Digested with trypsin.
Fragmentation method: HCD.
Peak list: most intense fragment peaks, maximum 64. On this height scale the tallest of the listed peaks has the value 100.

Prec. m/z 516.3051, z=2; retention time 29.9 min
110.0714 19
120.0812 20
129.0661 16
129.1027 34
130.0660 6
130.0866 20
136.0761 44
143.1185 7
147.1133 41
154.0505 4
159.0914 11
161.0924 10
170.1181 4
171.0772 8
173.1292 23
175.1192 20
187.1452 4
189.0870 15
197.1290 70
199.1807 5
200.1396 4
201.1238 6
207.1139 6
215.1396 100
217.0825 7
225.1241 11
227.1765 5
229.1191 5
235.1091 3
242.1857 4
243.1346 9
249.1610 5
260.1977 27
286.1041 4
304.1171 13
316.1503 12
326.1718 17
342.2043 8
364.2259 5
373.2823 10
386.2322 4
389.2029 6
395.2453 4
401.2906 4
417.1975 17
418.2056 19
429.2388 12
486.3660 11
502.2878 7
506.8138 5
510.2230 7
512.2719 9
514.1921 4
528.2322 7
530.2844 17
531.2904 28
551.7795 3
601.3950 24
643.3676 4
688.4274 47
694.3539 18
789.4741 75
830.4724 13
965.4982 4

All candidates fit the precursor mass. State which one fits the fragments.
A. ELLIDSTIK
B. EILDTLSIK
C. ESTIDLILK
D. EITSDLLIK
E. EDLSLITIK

Answer: D, EITSDLLIK. b and y ions that find a matching peak: 5 for A, 5 for B, 6 for C, 9 for D and 2 for E.

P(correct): 0.99
Fragment annotation:
129.1027 → y1-H2O
130.0866 → y1-NH3
147.1133 → y1
161.0924 → internal-TS-CO
171.0772 → internal-TS-H2O
189.0870 → internal-TS
199.1807 → internal-LL-CO
201.1238 → internal-DL-CO
215.1396 → a2
225.1241 → b2-H2O
227.1765 → internal-LL
229.1191 → internal-DL
242.1857 → y2-H2O
243.1346 → b2
260.1977 → y2
286.1041 → internal-TSD-H2O
304.1171 → internal-TSD
316.1503 → internal-SDL
326.1718 → b3-H2O
342.2043 → internal-DLL
373.2823 → y3
386.2322 → y7-H2O(2+)
395.2453 → y7(2+)
417.1975 → internal-ITSD
429.2388 → internal-SDLL
486.3660 → y4
528.2322 → b5-H2O
601.3950 → y5
688.4274 → y6
789.4741 → y7